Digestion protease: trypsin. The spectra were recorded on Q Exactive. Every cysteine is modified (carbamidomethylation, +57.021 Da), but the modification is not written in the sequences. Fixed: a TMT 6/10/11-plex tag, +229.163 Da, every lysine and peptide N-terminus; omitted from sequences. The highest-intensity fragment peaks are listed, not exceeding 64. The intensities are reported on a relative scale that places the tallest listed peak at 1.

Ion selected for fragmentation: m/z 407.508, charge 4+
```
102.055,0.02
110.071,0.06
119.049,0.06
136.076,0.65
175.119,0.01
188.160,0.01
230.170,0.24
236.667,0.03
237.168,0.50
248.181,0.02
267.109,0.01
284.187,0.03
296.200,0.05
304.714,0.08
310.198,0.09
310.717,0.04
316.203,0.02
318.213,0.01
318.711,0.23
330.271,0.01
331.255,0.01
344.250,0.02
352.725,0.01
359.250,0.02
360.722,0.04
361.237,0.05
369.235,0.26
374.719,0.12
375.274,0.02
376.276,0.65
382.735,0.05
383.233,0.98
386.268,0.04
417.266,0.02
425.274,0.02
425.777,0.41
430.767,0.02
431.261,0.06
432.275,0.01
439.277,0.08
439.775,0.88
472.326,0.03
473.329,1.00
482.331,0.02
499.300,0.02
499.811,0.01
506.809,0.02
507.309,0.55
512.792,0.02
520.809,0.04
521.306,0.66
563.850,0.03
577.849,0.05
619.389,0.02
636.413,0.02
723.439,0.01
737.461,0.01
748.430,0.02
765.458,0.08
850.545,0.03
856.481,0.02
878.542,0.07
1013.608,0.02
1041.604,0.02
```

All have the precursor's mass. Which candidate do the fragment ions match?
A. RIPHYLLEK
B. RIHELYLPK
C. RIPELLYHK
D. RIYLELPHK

Choice B (RIHELYLPK). b and y ion matches: 2 for A, 13 for B, 2 for C and 2 for D.

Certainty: very high
Peak labels: {"y1": 376.28, "y2": 473.33, "y2(2+)": 237.17, "b1": 386.27, "b3": 636.41, "b3(2+)": 318.71, "b4": 765.46, "b4(2+)": 383.23, "b5": 878.54, "b5(2+)": 439.78, "b6": 1041.60, "b6(2+)": 521.31, "b7(2+)": 577.85, "y1-NH3": 359.25, "b2-NH3": 482.33, "b3-NH3": 619.39, "b3-NH3(2+)": 310.20, "b4-NH3": 748.43, "b4-NH3(2+)": 374.72, "b5-H2O(2+)": 430.77, "b5-NH3(2+)": 431.26, "b6-NH3(2+)": 512.79, "a4": 737.46, "a5": 850.55, "a6": 1013.61, "int HE": 267.11, "imm E": 102.06, "imm H": 110.07, "imm Y": 136.08, "cleaved tag": 230.17}